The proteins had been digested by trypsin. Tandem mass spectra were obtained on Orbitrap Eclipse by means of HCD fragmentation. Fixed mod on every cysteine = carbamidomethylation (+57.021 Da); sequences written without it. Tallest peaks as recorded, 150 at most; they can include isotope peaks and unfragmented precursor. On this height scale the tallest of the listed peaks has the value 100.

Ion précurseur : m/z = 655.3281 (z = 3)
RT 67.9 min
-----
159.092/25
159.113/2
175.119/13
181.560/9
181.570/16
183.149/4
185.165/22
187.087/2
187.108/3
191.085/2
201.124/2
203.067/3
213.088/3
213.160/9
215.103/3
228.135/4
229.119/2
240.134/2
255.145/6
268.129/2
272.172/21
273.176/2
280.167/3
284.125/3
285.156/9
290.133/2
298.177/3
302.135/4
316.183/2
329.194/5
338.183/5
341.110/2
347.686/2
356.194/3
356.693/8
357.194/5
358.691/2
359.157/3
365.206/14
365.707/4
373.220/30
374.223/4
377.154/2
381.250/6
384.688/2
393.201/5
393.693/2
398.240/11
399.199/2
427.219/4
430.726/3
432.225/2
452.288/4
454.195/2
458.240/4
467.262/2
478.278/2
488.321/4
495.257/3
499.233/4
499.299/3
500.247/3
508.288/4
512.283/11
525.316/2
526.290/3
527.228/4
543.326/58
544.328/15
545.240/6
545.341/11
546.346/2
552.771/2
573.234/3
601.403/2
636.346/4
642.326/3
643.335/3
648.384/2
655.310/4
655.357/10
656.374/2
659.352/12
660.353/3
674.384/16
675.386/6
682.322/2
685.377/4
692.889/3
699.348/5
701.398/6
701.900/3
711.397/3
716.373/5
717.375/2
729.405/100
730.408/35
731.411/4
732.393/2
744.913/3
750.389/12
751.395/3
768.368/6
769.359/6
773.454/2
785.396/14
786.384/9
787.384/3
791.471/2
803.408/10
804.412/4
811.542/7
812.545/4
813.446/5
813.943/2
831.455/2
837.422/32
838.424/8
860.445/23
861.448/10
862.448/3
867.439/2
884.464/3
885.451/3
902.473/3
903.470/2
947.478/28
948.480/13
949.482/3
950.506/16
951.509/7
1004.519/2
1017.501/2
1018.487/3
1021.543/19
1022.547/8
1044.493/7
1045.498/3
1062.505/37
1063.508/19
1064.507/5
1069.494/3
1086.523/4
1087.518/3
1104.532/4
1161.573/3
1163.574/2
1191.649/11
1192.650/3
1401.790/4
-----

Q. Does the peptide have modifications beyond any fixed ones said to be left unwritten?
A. Yes, report acetylation on K3 and acetylation on K13.

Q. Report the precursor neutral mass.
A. With 1.00728 as the proton mass, (m/z − 1.00728) × 3 = 1962.962 Da.

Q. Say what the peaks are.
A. y1 +R (175.12), y2 +P (272.17), y3 +T (373.22), y4 +K[Acetyl] (543.33), y5 +W (729.41), y5++ (365.21), y6 +M (860.45), y6++ (430.73), y7 +S (947.48), y8 +D (1062.51), y9 +V (1161.57), b2 +LN (228.14), b3 +K[Acetyl] (398.24), b4 +N (512.28), b5 +F (659.35), b6 +G (716.37), b6++ (358.69), b7 +S (803.41), b8 +V (902.47), b9 +D (1017.50), b10 +S (1104.53), b10++ (552.77), y2-NH3 (255.15), y3-NH3 (356.19), y4-H2O (525.32), y5-H2O (711.40), y5-NH3++ (356.69), y8-H2O (1044.49), b4-NH3 (495.26), b5-NH3 (642.33), b6-NH3 (699.35), b7-H2O (785.40), b7-NH3 (786.38), b7-H2O++ (393.20), b7-NH3++ (393.69), b8-H2O (884.46), b8-NH3 (885.45), b9-H2O++ (500.25), b10-H2O (1086.52), int SV-CO (159.11), int SV (187.11), int DS (203.07), int VD (215.10), int SVD-H2O (284.13), int NK[Acetyl] (285.16), int SVD (302.14), int WK[Acetyl] (357.19), int GSVD (359.16), int NK[Acetyl]N (399.20), int K[Acetyl]NF (432.23), int WK[Acetyl]T (458.24), imm W (159.09), y2 isotope (273.18), y5++ isotope (365.71), y3 isotope (374.22), y4 isotope (544.33), b5-NH3 isotope (643.34), b5 isotope (660.35), b6 isotope (717.38), y5 isotope (730.41), y5 2nd isotope (731.41), b7-NH3 isotope (787.38), b7 isotope (804.41), y6 isotope (861.45), y6 2nd isotope (862.45), b8 isotope (903.47), y7 isotope (948.48), y7 2nd isotope (949.48), y8-H2O isotope (1045.50), y8 isotope (1063.51), y8 2nd isotope (1064.51), b10-H2O isotope (1087.52)

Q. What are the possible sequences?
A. LNK[Acetyl]NFGSVDSMWK[Acetyl]TPR
Confidence: 90%
Other possibilities: none found

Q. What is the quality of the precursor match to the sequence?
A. The error is +0.1 ppm relative to the theoretical m/z of 655.3280.

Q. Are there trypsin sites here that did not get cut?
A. None present.

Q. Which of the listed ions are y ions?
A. y1, y2, y3, y4, y5, y6, y7, y8 and y9.